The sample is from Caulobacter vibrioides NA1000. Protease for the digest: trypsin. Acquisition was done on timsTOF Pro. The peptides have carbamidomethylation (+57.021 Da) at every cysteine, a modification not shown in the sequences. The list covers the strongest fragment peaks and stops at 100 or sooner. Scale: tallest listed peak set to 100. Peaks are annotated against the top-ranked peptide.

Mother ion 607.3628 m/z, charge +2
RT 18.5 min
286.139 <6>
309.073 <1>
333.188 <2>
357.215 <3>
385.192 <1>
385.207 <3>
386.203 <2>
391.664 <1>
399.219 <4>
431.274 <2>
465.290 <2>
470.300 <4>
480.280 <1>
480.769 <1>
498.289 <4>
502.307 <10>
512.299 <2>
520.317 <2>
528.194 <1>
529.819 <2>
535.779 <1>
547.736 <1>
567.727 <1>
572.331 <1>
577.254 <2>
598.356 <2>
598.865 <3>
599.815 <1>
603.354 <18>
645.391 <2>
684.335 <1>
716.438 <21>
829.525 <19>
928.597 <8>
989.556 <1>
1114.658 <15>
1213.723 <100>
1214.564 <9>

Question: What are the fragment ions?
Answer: 431.274 [y3 +QKR] | 502.307 [y4 +A] | 603.354 [y5 +T] | 716.438 [y6 +I] | 829.525 [y7 +I] | 928.597 [y8 +V] | 1114.658 [y10 +GE] | 286.139 [b3 +VGE] | 385.207 [b4 +V] | 498.289 [b5 +I] | 520.317 [b10++] | 480.280 [b5-H2O] | 357.215 [a4] | 470.300 [a5] | 598.356 [precursor-H2O++] | 598.865 [precursor-NH3++] | 1213.723 [precursor]

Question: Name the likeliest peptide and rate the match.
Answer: VGEVIITAQKR (0.99)

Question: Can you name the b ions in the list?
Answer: b3, b4, b5 and b10.

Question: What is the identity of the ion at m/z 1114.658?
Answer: Assignment for m/z 1114.658: y10, i.e. the last 10 residues (GEVIITAQKR), charge 1+.